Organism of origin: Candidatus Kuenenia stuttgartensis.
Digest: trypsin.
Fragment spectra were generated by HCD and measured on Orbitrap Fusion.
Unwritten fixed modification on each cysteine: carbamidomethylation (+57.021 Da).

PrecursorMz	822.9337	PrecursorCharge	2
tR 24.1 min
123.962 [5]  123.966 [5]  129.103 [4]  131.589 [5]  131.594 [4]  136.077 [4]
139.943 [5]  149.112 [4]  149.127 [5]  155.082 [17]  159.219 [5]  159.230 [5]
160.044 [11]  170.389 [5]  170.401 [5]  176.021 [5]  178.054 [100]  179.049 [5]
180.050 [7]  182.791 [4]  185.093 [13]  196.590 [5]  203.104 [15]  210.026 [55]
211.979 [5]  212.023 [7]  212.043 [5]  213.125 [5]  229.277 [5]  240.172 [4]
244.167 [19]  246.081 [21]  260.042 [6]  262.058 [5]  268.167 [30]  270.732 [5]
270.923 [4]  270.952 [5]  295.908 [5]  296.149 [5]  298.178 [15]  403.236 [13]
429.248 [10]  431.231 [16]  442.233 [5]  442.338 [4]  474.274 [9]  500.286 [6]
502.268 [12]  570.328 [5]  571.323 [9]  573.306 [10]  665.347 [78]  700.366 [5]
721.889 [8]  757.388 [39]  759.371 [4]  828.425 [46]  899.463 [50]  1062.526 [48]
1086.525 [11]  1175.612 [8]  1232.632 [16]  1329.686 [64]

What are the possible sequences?
TTIPGLYAAGEAAGGAPK, probability 0.99

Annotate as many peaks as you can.
m/z 665.347: y15++
m/z 1329.686: y15
m/z 899.463: y11
m/z 1062.526: y12
m/z 828.425: y10
m/z 757.388: y9
m/z 268.167: IPG internal
m/z 244.167: y2
m/z 155.082: PG internal
m/z 431.231: PGLY internal
m/z 1232.632: y14
m/z 203.104: b2
m/z 298.178: b3-H2O
m/z 185.093: b2-H2O
m/z 502.268: PGLYA internal
m/z 573.306: PGLYAA internal
m/z 429.248: y5
m/z 571.323: y7
m/z 721.889: y16++
m/z 1175.612: y13
m/z 500.286: y6
m/z 700.366: y8
m/z 129.103: y1-H2O
m/z 136.077: Imm-Y

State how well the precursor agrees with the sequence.
Expected m/z 822.9332; deviation +0.6 ppm.